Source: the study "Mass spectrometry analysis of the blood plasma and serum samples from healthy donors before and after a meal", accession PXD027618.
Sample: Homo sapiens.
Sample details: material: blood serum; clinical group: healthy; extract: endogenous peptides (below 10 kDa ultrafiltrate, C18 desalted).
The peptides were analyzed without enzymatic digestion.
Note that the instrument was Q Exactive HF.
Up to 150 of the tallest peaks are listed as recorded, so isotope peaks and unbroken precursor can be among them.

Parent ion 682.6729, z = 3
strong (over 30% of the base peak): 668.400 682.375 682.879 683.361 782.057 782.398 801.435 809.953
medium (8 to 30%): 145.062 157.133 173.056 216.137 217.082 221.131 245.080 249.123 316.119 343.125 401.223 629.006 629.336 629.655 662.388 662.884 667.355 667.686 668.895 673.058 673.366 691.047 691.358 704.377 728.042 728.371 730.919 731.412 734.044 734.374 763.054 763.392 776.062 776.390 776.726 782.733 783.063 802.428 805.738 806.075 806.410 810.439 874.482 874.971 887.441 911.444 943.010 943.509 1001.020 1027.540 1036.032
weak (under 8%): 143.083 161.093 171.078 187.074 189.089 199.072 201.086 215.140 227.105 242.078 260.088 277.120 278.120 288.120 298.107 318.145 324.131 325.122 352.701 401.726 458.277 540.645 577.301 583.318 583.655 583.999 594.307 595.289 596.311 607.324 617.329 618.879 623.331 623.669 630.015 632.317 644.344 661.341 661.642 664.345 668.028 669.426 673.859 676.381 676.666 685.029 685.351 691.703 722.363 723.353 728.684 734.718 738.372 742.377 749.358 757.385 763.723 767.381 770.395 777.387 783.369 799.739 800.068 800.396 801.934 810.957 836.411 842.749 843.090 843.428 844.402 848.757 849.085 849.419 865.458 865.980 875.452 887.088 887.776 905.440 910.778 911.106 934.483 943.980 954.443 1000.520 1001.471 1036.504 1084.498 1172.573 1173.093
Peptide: AISEAAAQYNPEPPPPRTH
How sure: 0.90
Mods: none; Chemical formula: C90H136N26O29; Theoretical neutral mass: 2044.9967 Da; Bond coverage: 6 of 18; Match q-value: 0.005; From protein: Calpain small subunit 1 (CAPNS1, P04632); Residues: 68-86; Organism: Homo sapiens; Order not shown by the fragments: A1-Q8, P11-E12, P15-H19
Fragment matches: 157.133 a2 | 352.701 y6^2+ | 401.223 y7^2+ | 401.726 y7^2+ iso1 | 596.311 b7-H2O | 607.324 y5 | 676.666 p-H2O^3+ | 704.377 y6 | 742.377 b8 | 801.435 y7 | 887.441 b9-H2O | 905.440 b9 | 1001.471 b10-H2O | 1027.540 y9